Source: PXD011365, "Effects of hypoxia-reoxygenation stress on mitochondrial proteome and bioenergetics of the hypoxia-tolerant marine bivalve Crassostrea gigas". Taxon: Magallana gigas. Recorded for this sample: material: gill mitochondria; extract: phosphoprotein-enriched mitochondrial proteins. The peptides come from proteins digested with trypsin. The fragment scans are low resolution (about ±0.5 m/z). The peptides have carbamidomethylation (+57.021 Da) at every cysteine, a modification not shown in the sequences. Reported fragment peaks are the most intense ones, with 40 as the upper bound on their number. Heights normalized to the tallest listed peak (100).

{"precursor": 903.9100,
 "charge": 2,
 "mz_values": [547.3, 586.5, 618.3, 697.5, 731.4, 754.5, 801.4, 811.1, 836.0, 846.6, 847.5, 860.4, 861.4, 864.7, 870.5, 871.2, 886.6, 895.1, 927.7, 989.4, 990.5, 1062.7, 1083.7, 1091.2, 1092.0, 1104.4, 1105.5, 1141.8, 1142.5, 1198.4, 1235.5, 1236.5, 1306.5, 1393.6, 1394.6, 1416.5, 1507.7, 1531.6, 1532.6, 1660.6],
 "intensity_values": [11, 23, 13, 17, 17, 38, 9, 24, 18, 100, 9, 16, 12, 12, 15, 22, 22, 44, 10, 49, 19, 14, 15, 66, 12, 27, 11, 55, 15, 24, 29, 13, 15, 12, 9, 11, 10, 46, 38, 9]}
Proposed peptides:
1) DALNSAMDEELARDEK [0.99]
Molecular formula: C72H119N21O31S | Calculated mass: 1805.8102 Da | Precursor error: -2.6 ppm | Bond coverage: 15 of 15 | Observed mass: 1805.805 Da | Order not shown by the fragments: none
Peak identities: 547.3: y4, 618.3: y5, 697.5: y12^2+, 731.4: y6, 754.5: y13^2+, 811.1: y14^2+, 846.6: y15^2+, 860.4: y7, 895.1: p-H2O^2+, 989.4: y8, 990.5: y8 isotope, 1104.4: y9, 1105.5: y9 isotope, 1235.5: y10, 1236.5: y10 isotope, 1306.5: y11, 1393.6: y12, 1394.6: y12 isotope, 1416.5: b13, 1507.7: y13, 1531.6: b14, 1532.6: b14 isotope, 1660.6: b15